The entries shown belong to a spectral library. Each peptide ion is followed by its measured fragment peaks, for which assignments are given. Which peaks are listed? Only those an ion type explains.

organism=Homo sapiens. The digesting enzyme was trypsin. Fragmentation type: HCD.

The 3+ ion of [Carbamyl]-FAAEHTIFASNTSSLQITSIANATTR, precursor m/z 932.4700
• 120.082: 6 (immonium F)
• 175.119: 5 (y1)
• 201.124: 4 (int(SL))
• 516.256: 5 (b9++)
• 562.294: 11 (y5)
• 633.330: 53 (y6)
• 667.315: 33 (b12++)
• 701.820: 9 (b13-H2O++)
• 746.415: 21 (y7)
• 795.380: 8 (b7-H2O)
• 813.390: 21 (b7)
• 833.450: 45 (y8)
• 934.495: 100 (y9)
• 960.462: 20 (b8)
• 1031.500: 26 (b9)
• 1047.573: 51 (y10)
• 1100.512: 10 (b10-H2O)
• 1118.524: 9 (b10)
• 1175.634: 33 (y11)
• 1489.670: 9 (b14-H2O)
How sure: 99%

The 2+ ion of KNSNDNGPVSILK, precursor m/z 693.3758
• 129.103: 100 (y1-H2O)
• 130.087: 20 (y1-NH3)
• 147.113: 56 (y1)
• 226.119: 14 (b2-NH3)
• 242.186: 12 (y2-H2O)
• 243.146: 12 (b2)
• 260.198: 67 (y2)
• 373.286: 10 (y3)
• 460.315: 41 (y4)
• 498.234: 20 (b10-H2O++)
• 498.728: 14 (b10-NH3++)
• 507.237: 14 (b10++)
• 559.247: 21 (b5)
• 656.436: 10 (y6)
• 684.374: 25 (prec-H2O++)
• 684.863: 80 (prec-NH3++)
• 713.457: 24 (y7)
• 730.313: 14 (b7)
• 827.504: 39 (y8)
• 909.407: 7 (b9-NH3)
• 926.425: 23 (b9)
• 942.521: 15 (y9)
• 995.449: 23 (b10-H2O)
• 1013.465: 23 (b10)
• 1039.554: 5 (y10-NH3)
• 1056.576: 16 (y10)
• 1108.537: 7 (b11-H2O)
• 1109.531: 17 (b11-NH3)
• 1126.554: 62 (b11)
• 1143.608: 51 (y11)
• 1221.618: 6 (b12-H2O)
• 1222.626: 7 (b12-H2O isotope)
• 1239.646: 25 (b12)
• 1240.629: 19 (y12-NH3)
• 1257.647: 53 (y12)
How sure: 99%

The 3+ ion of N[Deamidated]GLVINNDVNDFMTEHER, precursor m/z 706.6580
• 120.081: 7 (immonium F)
• 173.056: 7 (b2)
• 175.119: 10 (y1)
• 185.165: 30 (int(LV-CO))
• 213.159: 7 (int(LV))
• 258.144: 71 (a3)
• 286.140: 100 (b3)
• 304.163: 8 (y2)
• 329.144: 6 (int(NDV))
• 344.119: 10 (int(NND))
• 357.213: 30 (a4)
• 367.200: 6 (b4-H2O)
• 385.208: 74 (b4)
• 441.220: 7 (y3)
• 570.264: 12 (y4)
• 671.311: 41 (y5)
• 802.351: 28 (y6)
• 810.839: 10 (y13++)
• 867.384: 20 (y14++)
• 949.425: 27 (y7)
• 1064.446: 20 (y8)
• 1178.496: 29 (y9)
How sure: 99%

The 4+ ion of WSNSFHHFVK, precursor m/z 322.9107
• 110.072: 54 (immonium H)
• 120.081: 100 (immonium F)
• 129.102: 51 (y1-H2O)
• 130.086: 40 (y1-NH3)
• 147.113: 46 (y1)
• 159.092: 44 (immonium W)
• 197.129: 6 (y3++)
• 228.172: 6 (y2-H2O)
• 246.181: 22 (y2)
• 256.108: 4 (b2-H2O)
• 265.657: 6 (y4++)
• 334.187: 21 (y5++)
• 384.203: 6 (int(HFV))
• 393.250: 11 (y3)
• 422.193: 10 (int(FHH))
• 499.746: 4 (y8-NH3++)
• 509.227: 4 (int(SFHH))
• 530.309: 19 (y4)
• 667.368: 4 (y5)
How sure: 99%

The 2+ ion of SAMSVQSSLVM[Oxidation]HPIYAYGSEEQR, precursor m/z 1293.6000
• 110.072: 3 (immonium H)
• 131.082: 5 (a2)
• 136.076: 7 (immonium Y)
• 159.077: 3 (b2)
• 175.119: 9 (y1)
• 183.150: 3 (int(PI-CO))
• 201.069: 3 (int(MS-H2O))
• 211.144: 3 (int(PI))
• 219.079: 2 (int(MS))
• 228.135: 2 (int(VQ))
• 272.106: 6 (b3-H2O)
• 290.116: 6 (b3)
• 303.178: 24 (y2)
• 359.139: 11 (b4-H2O)
• 377.149: 6 (b4)
• 432.221: 8 (y3)
• 458.207: 9 (b5-H2O)
• 476.222: 2 (b5)
• 561.263: 3 (y4)
• 586.266: 3 (b6-H2O)
• 648.297: 3 (y5)
• 705.314: 26 (y6)
• 716.325: 2 (y12-H2O++)
• 868.382: 21 (y7)
• 873.413: 6 (b9-H2O)
• 939.423: 27 (y8)
• 972.479: 3 (b10-H2O)
• 990.486: 3 (b10)
• 1102.484: 32 (y9)
• 1215.558: 5 (y10)
• 1261.611: 34 (prec-CH4SO++)
• 1274.583: 6 (b12)
• 1312.619: 100 (y11)
• 1431.664: 3 (y12-H2O)
• 1449.674: 34 (y12)
• 1532.712: 27 (y13-CH4SO)
• 1596.714: 7 (y13)
• 1631.783: 11 (y14-CH4SO)
How sure: 99%